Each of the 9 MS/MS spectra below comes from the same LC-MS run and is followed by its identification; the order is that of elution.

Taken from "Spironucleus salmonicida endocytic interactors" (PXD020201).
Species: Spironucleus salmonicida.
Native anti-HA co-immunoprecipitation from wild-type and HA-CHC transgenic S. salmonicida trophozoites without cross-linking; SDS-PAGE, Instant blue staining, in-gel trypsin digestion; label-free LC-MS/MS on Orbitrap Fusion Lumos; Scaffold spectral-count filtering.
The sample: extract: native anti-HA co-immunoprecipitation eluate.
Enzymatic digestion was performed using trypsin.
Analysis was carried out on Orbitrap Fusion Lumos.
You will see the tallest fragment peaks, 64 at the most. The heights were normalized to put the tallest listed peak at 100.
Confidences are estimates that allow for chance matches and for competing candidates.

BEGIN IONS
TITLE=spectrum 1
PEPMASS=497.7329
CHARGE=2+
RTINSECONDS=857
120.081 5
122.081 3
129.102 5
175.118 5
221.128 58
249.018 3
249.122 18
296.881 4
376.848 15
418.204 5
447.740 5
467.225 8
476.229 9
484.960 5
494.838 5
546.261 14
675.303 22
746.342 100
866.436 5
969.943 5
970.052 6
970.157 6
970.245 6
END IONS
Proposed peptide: TFAEQNER (confidence 99%)
Calculated mass: 993.4516 Da | Species: Spironucleus salmonicida | Observed mass: 993.451 Da | Residues whose order the peaks leave open: T1-F2, N6-E7
Annotation: 175.12 y1 | 418.20 y3 | 546.26 y4 | 675.30 y5 | 746.34 y6 | 249.12 b2 | 221.13 a2 | 120.08 imm F

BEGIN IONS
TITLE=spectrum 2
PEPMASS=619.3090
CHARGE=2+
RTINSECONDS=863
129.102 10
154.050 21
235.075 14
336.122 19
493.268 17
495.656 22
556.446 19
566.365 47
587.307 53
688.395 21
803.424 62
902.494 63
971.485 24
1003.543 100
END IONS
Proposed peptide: SM[Oxidation]TVDNADKLK (confidence 90%)
Calculated mass: 1236.6020 Da | Species: Spironucleus salmonicida | Observed mass: 1236.603 Da | Residues whose order the peaks leave open: S1-M2, N6-K11
Annotation: 688.40 y6 | 803.42 y7 | 902.49 y8 | 1003.54 y9 | 235.08 b2 | 336.12 b3 | 129.10 y1-H2O | 493.27 y9-H2O++ | 587.31 precursor-CH4SO++

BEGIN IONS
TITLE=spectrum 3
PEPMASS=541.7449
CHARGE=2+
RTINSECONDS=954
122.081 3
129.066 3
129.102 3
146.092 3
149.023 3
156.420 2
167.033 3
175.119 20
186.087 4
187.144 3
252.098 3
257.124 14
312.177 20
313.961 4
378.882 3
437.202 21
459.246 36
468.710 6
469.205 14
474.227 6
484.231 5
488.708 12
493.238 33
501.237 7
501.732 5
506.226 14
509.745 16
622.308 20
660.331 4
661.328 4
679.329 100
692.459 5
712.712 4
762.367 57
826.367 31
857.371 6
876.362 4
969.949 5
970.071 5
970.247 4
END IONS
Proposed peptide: AGQM[Oxidation]GYFHR (confidence 99%)
Calculated mass: 1081.4763 Da | Species: Spironucleus salmonicida | Observed mass: 1081.475 Da | Residues whose order the peaks leave open: none
Annotation: 175.12 y1 | 312.18 y2 | 459.25 y3 | 622.31 y4 | 679.33 y5 | 826.37 y6 | 506.23 y8++ | 129.07 b2 | 257.12 b3 | 762.37 y6-CH4SO | 469.21 y7-NH3++ | 474.23 y8-CH4SO++ | 509.75 precursor-CH4SO++ | 186.09 int. GQ

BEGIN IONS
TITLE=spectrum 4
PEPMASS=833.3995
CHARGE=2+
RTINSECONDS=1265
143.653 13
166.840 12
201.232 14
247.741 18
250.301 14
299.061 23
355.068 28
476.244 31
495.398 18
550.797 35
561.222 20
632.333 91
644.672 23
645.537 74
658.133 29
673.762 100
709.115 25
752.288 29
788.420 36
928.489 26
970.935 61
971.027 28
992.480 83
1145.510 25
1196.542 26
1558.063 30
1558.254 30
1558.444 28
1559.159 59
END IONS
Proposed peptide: VGLAEGM[Oxidation]GM[Oxidation]GVGVTAER (confidence 90%)
Calculated mass: 1664.7862 Da | Species: Spironucleus salmonicida | Observed mass: 1664.784 Da | Residues whose order the peaks leave open: V1-E5, G6-M7, G8-M9, G10-V11, G12-V13, T14-R17
Annotation: 476.24 y4 | 632.33 y6 | 788.42 y8 | 992.48 y10 | 1196.54 y12

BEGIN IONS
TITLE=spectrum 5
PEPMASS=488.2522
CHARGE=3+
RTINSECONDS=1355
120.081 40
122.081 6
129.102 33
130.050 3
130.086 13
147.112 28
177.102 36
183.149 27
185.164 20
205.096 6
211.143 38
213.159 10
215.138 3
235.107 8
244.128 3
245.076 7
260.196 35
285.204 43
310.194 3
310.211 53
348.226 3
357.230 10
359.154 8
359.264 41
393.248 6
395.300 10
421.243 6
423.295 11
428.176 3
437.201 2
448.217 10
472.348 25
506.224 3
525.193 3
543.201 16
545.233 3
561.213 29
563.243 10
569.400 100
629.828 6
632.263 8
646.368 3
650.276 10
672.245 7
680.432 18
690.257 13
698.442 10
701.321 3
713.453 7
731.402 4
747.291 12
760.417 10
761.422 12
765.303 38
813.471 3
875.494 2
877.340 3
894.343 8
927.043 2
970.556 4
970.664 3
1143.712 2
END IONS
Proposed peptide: GFKDDSDEPIVIK (confidence 99%)
Calculated mass: 1461.7351 Da | Species: Spironucleus salmonicida | Observed mass: 1461.735 Da | Residues whose order the peaks leave open: G1-F2, K3-D4
Annotation: 147.11 y1 | 260.20 y2 | 359.26 y3 | 472.35 y4 | 569.40 y5 | 285.20 y5++ | 698.44 y6 | 813.47 y7 | 629.83 y11++ | 205.10 b2 | 448.22 b4 | 563.24 b5 | 650.28 b6 | 765.30 b7 | 894.34 b8 | 129.10 y1-H2O | 130.09 y1-NH3 | 680.43 y6-H2O | 545.23 b5-H2O | 632.26 b6-H2O | 747.29 b7-H2O | 177.10 a2 | 183.15 int. PI-CO | 185.16 int. IV-CO | 211.14 int. PI | 213.16 int. IV | 244.13 int. KD | 245.08 int. DE | 310.21 int. PIV | 359.15 int. KDD | 423.30 int. PIVI | 506.22 int. FKDD | 120.08 imm F

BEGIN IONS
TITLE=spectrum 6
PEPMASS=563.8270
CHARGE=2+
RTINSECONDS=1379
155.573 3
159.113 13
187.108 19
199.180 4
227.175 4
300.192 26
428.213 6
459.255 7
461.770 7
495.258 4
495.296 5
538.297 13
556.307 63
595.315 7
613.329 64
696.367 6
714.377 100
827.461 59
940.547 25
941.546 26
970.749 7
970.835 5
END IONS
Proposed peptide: SVLLTGPPGTGK (confidence 99%)
Calculated mass: 1125.6394 Da | Species: Spironucleus salmonicida | Observed mass: 1125.639 Da | Residues whose order the peaks leave open: S1-V2, P8-K12
Annotation: 459.26 y5 | 556.31 y6 | 613.33 y7 | 714.38 y8 | 827.46 y9 | 940.55 y10 | 187.11 b2 | 300.19 b3 | 538.30 y6-H2O | 595.32 y7-H2O | 696.37 y8-H2O | 461.77 y10-H2O++ | 159.11 a2 | 199.18 int. LL-CO | 227.18 int. LL | 941.55 y10 isotope

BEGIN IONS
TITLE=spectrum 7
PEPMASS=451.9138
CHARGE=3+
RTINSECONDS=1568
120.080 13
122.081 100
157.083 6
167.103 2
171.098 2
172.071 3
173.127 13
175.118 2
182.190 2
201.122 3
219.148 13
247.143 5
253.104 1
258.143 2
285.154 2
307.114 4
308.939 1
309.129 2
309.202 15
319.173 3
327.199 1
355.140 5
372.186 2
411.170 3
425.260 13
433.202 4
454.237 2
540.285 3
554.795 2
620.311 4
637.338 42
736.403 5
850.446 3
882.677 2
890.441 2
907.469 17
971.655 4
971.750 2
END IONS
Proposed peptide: VFSIGNVPDHLR (confidence 99%)
Calculated mass: 1352.7201 Da | Species: Spironucleus salmonicida | Observed mass: 1352.720 Da | Residues whose order the peaks leave open: V1-F2, S3-I4, H10-L11
Annotation: 175.12 y1 | 425.26 y3 | 540.29 y4 | 637.34 y5 | 319.17 y5++ | 736.40 y6 | 850.45 y7 | 907.47 y8 | 454.24 y8++ | 247.14 b2 | 620.31 y5-NH3 | 890.44 y8-NH3 | 219.15 a2 | 172.07 int. GN | 173.13 int. SI-CO | 201.12 int. SI | 258.14 int. SIG | 285.15 int. IGN | 372.19 int. SIGN | 120.08 imm F

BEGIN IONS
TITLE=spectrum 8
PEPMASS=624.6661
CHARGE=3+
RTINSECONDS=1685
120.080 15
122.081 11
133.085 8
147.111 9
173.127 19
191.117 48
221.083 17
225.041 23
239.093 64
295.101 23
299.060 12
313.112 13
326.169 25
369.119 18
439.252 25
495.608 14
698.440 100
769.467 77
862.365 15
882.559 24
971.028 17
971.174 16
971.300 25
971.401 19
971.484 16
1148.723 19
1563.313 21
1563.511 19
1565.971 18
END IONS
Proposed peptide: AFDAQNSQQIAPVEIIK (confidence 90%)
Calculated mass: 1870.9789 Da | Species: Spironucleus salmonicida | Observed mass: 1870.976 Da | Residues whose order the peaks leave open: A1-Q8, P12-I16
Annotation: 147.11 y1 | 698.44 y6 | 769.47 y7 | 882.56 y8 | 862.37 b8 | 191.12 a2 | 326.17 int. PVE | 439.25 int. PVEI | 120.08 imm F

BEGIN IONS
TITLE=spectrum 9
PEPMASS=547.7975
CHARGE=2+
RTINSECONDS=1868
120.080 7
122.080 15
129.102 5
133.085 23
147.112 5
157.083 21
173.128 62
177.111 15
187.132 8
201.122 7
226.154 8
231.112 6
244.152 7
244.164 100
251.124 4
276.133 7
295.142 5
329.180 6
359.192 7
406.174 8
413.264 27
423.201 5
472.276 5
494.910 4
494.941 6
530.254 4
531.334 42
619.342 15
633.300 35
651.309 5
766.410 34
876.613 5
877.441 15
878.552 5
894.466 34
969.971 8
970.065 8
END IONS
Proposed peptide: SIQFFLDPK (confidence 99%)
Calculated mass: 1093.5808 Da | Species: Spironucleus salmonicida | Observed mass: 1093.580 Da | Residues whose order the peaks leave open: S1-I2
Annotation: 147.11 y1 | 244.16 y2 | 359.19 y3 | 472.28 y4 | 619.34 y5 | 766.41 y6 | 894.47 y7 | 201.12 b2 | 329.18 b3 | 129.10 y1-H2O | 226.15 y2-H2O | 877.44 y7-NH3 | 173.13 a2 | 276.13 int. QF | 295.14 int. FF | 423.20 int. QFF | 120.08 imm F